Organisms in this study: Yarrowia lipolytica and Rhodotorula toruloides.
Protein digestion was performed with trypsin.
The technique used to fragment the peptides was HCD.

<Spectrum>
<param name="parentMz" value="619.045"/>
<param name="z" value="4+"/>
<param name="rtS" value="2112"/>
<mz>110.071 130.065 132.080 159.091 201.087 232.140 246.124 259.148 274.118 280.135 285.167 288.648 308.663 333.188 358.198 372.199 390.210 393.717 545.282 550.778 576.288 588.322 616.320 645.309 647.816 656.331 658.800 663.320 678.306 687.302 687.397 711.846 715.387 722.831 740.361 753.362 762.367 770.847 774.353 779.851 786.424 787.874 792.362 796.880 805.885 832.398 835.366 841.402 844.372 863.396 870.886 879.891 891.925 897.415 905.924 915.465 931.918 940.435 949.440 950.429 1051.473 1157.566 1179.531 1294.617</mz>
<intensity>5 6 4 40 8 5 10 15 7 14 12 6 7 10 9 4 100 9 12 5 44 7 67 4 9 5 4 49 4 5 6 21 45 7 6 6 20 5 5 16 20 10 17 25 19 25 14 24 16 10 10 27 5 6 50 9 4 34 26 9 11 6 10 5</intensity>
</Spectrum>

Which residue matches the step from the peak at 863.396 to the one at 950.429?
For a gap of 87.033, the match is serine (S), with residue mass 87.032.

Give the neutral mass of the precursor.
The expression (m/z − 1.00728) × 4 evaluates to 2472.151 Da.

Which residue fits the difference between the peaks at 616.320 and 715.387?
Between the peaks lies a gap of 99.067, matching valine (V), for which the residue mass is 99.068.

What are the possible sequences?
1) RQPYAVAENAGHQTSAESWGTGR (99%)

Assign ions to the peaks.
110.07: imm H, 159.09: imm W, 201.09: internal-AE, 232.14: y2+, 246.12: internal-SW-CO, 274.12: internal-SW, 280.14: y5-NH3++, 285.17: b2+, 288.65: y5++, 308.66: b5++, 333.19: y3+, 358.20: b6++, 372.20: y4-H2O+, 390.21: y4+, 393.72: b7++, 545.28: b4+, 550.78: b10++, 576.29: y5+, 588.32: a5+, 616.32: b5+, 645.31: y6-H2O+, 647.82: b12++, 658.80: y12++, 663.32: y6+, 678.31: y13-H2O++, 687.40: a6+, 711.85: b13++, 715.39: b6+, 722.83: y14++, 753.36: b14-H2O++, 762.37: b14++, 770.85: y15-H2O++, 774.35: y7-H2O+, 779.85: y15++, 786.42: b7+, 792.36: y7+, 796.88: b15-H2O++, 805.89: b15++, 832.40: b16-H2O++, 835.37: y16-H2O++, 841.40: b16++, 844.37: y16++, 863.40: y8+, 870.89: y17-H2O++, 879.89: y17++, 897.42: b17-NH3++, 905.92: b17++, 915.47: b8+, 940.44: b18-H2O++, 949.44: b18++, 950.43: y9+, 1051.47: y10+, 1157.57: b11+, 1179.53: y11+, 1294.62: b12+

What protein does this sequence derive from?
RHTO0S09e01420g1_1 (RHTO0S_09e01420g, A0A061B336, Rhodotorula toruloides), residues 47 to 69; the same sequence is also encoded elsewhere (other genes: 1).

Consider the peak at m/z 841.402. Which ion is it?
What appears at m/z 841.402 is b16++, namely the first 16 residues (RQPYAVAENAGHQTSA), charge 2+.

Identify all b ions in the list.
b2, b4, b5, b6, b7, b8, b10, b11, b12, b13, b14, b15, b16, b17 and b18.

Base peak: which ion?
The m/z 390.210 peak is y4+, meaning the last 4 residues (GTGR), charge 1+.